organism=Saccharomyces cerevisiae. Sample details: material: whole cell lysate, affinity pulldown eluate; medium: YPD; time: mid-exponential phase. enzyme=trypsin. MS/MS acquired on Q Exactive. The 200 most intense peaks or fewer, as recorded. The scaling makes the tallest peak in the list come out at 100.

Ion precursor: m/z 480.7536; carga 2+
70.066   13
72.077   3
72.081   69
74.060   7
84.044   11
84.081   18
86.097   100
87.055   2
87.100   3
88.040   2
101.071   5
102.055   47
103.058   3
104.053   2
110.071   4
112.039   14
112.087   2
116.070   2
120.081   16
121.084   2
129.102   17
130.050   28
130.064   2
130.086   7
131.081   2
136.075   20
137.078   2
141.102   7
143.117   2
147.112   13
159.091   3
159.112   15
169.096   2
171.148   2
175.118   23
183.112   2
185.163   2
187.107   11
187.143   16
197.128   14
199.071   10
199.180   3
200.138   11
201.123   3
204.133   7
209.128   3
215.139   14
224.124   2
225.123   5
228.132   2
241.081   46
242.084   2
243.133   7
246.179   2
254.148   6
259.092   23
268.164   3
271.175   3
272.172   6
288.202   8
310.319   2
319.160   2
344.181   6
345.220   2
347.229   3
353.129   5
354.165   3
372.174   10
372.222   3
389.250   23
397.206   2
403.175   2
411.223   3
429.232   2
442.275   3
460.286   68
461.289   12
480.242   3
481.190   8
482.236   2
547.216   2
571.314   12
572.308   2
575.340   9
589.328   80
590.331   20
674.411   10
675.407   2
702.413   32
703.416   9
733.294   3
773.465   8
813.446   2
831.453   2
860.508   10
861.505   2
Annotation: 175.118 y1 +R, 288.202 y2 +I, 389.250 y3 +T, 460.286 y4 +A, 589.328 y5 +E, 702.413 y6 +L, 831.453 y7 +E, 130.050 b1 +[+42.0106]-S, 259.092 b2 +E, 372.174 b3 +L, 271.175 y2-NH3, 372.222 y3-NH3, 442.275 y4-H2O, 571.314 y5-H2O, 813.446 y7-H2O, 241.081 b2-H2O, 354.165 b3-H2O, 102.055 a1, 344.181 a3, 187.143 TI-CO internal, 197.128 TI-H2O internal, 215.139 TI internal, 225.123 EL-H2O internal, 243.133 EL internal, 74.060 imm(T), 84.044 imm(E-H2O), 86.097 imm(L/I), 112.087 imm(R-NH3), 87.100 imm(L/I) M+1, 103.058 a1 M+1, 242.084 b2-H2O M+1, 461.289 y4 M+1, 590.331 y5 M+1, 703.416 y6 M+1
What it could be:
#1 [+42.0106]-SELEATIR (confident)
Modified residues: acetylation on the N-terminus | Monoisotopic mass: 959.4924 Da | Cleavages seen: 7 of 7 | From protein: Assembly chaperone of RPL4 (ACL4, Q03771) | Organism: Saccharomyces cerevisiae